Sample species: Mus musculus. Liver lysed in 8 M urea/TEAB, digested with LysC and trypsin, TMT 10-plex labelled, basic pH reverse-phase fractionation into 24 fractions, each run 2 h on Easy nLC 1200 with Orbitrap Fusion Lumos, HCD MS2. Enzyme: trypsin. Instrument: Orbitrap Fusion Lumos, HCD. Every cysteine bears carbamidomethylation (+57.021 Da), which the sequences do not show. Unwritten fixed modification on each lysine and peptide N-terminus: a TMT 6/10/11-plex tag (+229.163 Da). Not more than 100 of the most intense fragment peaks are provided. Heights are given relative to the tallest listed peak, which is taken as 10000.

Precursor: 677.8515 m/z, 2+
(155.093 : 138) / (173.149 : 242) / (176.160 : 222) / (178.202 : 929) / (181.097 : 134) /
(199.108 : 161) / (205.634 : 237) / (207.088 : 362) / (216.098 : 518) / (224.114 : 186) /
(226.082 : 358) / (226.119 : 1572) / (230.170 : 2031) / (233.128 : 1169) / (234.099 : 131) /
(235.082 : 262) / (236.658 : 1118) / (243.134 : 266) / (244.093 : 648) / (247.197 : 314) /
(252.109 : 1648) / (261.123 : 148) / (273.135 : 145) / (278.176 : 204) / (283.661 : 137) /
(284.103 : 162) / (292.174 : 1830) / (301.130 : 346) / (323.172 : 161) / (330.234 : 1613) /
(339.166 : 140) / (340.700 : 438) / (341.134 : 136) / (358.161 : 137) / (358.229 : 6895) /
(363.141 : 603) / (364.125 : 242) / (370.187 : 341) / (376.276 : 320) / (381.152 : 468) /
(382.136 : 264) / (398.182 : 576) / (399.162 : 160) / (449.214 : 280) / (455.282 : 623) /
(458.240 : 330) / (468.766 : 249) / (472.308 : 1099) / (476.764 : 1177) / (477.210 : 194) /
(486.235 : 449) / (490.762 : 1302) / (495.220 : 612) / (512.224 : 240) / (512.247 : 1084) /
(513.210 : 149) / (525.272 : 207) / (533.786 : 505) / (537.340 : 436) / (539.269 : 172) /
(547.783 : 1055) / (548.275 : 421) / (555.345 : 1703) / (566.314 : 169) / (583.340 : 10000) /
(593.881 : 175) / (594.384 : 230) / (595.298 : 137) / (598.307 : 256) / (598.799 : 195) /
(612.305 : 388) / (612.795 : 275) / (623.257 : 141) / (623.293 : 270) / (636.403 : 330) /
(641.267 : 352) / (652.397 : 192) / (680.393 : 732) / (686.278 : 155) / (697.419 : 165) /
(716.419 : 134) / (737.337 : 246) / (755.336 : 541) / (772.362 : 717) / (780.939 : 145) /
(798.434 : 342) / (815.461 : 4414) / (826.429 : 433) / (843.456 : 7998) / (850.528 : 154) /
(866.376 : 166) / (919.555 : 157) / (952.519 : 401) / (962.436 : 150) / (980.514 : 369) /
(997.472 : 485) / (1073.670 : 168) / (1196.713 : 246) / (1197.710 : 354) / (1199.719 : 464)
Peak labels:
y4: 512.247
y6 +PY: 772.362
y8 +PQ: 997.472
b1 +Q: 358.229
b2 +P: 455.282
b3 +Q: 583.340
b4 +P: 680.393
b5 +Y: 843.456
b6 +H: 980.514
b6++: 490.762
b7++ +N: 547.783
b8++ +E: 612.305
y2-H2O: 243.134
y3-NH3: 358.161
y4-NH3: 495.220
y6-NH3: 755.336
b3-NH3: 566.314
b5-NH3: 826.429
b7-NH3++: 539.269
a1: 330.234
a3: 555.345
a4: 652.397
a5: 815.461
a6: 952.519
int. NE-CO: 216.098
int. HN-CO: 224.114
int. NE-H2O: 226.082
int. PQ: 226.119
int. PY-CO: 233.128
int. NE: 244.093
int. HN: 252.109
int. PY: 261.123
int. YH-CO: 273.135
int. YH: 301.130
int. PQP: 323.172
int. HNE-H2O: 363.141
int. HNE: 381.152
int. PYH: 398.182
int. PQPY: 486.235
int. PYHN: 512.224
int. PQPYH: 623.293
int. PYHNE: 641.267
int. PQPYHN: 737.337
tag ion: 230.170
Candidate: QPQPYHNEL
Confidence: 99%
Mods: only the fixed ones | Calculated monoisotopic mass: 1353.6880 Da | Precursor mass error: +0.3 ppm | Matched intensity: 75% | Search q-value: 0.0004 | From protein: Carboxylesterase 1F (Ces1f, Q91WU0) | Position in protein: 553-561 | Residues the ladder does not order: none